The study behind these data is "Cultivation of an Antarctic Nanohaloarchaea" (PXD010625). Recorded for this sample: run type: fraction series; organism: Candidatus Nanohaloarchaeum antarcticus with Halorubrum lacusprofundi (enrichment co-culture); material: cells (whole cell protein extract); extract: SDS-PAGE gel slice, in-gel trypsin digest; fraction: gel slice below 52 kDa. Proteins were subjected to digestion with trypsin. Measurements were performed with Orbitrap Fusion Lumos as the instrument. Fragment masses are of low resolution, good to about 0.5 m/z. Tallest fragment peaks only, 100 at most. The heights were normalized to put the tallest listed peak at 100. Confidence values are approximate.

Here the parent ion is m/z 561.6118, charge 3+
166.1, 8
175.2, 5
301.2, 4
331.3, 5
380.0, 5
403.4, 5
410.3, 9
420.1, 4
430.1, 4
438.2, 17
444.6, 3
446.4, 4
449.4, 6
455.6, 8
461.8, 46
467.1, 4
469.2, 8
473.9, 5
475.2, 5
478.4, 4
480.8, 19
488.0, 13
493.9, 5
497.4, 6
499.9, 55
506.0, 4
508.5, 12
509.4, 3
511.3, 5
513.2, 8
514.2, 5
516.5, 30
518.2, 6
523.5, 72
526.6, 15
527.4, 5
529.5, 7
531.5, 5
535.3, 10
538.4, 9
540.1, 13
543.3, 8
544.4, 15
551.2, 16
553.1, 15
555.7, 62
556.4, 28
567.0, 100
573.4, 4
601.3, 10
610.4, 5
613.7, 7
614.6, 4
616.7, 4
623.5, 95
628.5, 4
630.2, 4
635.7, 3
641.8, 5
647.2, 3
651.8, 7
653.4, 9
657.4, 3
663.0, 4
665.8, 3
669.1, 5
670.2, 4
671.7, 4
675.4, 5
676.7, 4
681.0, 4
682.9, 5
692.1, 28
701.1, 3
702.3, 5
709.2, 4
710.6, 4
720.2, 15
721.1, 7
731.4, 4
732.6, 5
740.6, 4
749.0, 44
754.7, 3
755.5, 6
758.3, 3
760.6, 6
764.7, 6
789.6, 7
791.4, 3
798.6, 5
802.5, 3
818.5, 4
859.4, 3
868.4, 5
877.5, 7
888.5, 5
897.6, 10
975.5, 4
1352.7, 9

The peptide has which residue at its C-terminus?
It is arginine (R).

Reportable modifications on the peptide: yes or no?
Negative.

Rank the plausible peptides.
{"DAGGHLTGPASTSAERR": "near certain"}

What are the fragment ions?
175.2 is y1, 331.3 is y2, 166.1 is y2 2+, 488.0 is y9 2+, 516.5 is y10 2+, 567.0 is y11 2+, 623.5 is y12 2+, 692.1 is y13 2+, 461.8 is y13 3+, 720.2 is y14 2+, 480.8 is y14 3+, 749.0 is y15 2+, 499.9 is y15 3+, 523.5 is y16 3+, 301.2 is b4, 438.2 is b5, 551.2 is b6, 709.2 is b8, 1352.7 is b15, 513.2 is y4-H2O, 601.3 is y5-NH3, 420.1 is b5-H2O, 555.7 is p-H2O 3+

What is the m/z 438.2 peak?
The peak at m/z 438.2 is the ion b5, which here means the first 5 residues (DAGGH), charge 1+.

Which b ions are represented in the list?
b4, b5, b6, b8 and b15.

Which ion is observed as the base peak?
It is y11 2+ at m/z 567.0: the last 11 residues (TGPASTSAERR), charge 2+.